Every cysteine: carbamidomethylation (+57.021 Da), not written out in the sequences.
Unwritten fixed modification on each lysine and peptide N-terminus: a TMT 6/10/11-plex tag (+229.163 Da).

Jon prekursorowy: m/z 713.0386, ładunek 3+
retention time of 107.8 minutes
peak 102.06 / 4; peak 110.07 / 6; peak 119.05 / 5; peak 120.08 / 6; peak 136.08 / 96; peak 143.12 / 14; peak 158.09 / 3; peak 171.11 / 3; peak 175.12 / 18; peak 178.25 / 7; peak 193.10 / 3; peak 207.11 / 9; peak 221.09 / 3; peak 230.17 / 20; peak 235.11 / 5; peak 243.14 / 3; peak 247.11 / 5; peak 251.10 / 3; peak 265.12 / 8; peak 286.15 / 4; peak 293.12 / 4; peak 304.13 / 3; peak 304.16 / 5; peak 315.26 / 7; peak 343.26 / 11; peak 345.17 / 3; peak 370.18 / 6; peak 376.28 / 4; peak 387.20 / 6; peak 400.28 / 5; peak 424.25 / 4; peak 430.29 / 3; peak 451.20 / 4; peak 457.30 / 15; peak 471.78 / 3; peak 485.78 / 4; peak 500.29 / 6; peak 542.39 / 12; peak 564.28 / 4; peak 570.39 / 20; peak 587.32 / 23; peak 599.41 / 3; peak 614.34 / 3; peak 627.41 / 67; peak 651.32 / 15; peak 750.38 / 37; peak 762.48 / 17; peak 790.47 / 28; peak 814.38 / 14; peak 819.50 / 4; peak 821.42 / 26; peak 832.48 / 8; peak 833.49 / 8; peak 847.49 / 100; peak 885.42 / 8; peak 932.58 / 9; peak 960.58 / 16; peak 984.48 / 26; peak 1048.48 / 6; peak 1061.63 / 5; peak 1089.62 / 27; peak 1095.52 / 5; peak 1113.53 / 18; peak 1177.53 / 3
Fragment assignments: 175.12 -> y1 | 304.16 -> y2 | 451.20 -> y3 | 564.28 -> y4 | 651.32 -> y5 | 814.38 -> y6 | 885.42 -> y7 | 1048.48 -> y8 | 1177.53 -> y9 | 343.26 -> b1 | 400.28 -> b2 | 457.30 -> b3 | 570.39 -> b4 | 627.41 -> b5 | 790.47 -> b6 | 847.49 -> b7 | 960.58 -> b8 | 1089.62 -> b9 | 158.09 -> y1-NH3 | 286.15 -> y2-H2O | 387.20 -> y3-CH4SO | 500.29 -> y4-CH4SO | 587.32 -> y5-CH4SO | 750.38 -> y6-CH4SO | 821.42 -> y7-CH4SO | 984.48 -> y8-CH4SO | 1113.53 -> y9-CH4SO | 315.26 -> a1 | 542.39 -> a4 | 599.41 -> a5 | 762.48 -> a6 | 819.50 -> a7 | 932.58 -> a8 | 1061.63 -> a9 | 143.12 -> internal GL-CO | 171.11 -> internal GL | 193.10 -> internal GY-CO | 207.11 -> internal YA-CO | 221.09 -> internal GY | 235.11 -> internal YA | 243.14 -> internal IE | 251.10 -> internal YS | 265.12 -> internal EY-CO | 293.12 -> internal EY | 102.06 -> immonium E | 136.08 -> immonium Y | 230.17 -> cleaved tag
ID: IGGLGYGIEYAYSIM[+15.9949]ER
Probability: 99%
Molecular formula: C94[13C]4H150N21[15N]O29S
Monoisotopic mass: 2136.0764 Da
Error: +8.2 ppm
Explained intensity: 90%
Cleavages seen: 16 of 16
Source protein: CO dehydrogenase/acetyl-CoA synthase delta subunit, TIM barrel (Dhaf_2793, B8FX98)
Taxon: Desulfitobacterium hafniense
Observed mass: 2136.094 Da
Peptide ends: one end was not made by the enzyme
Stretches of unproven order: none

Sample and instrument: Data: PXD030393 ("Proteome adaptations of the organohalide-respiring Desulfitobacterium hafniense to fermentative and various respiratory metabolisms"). Sample origin: Desulfitobacterium hafniense DCB-2. Sample conditions: strain: DCB-2; material: cells; extract: OFF-Gel peptide fraction; fraction: 01. enzyme=trypsin. Peptides were fragmented with HCD and the spectra were recorded on Orbitrap Fusion Lumos.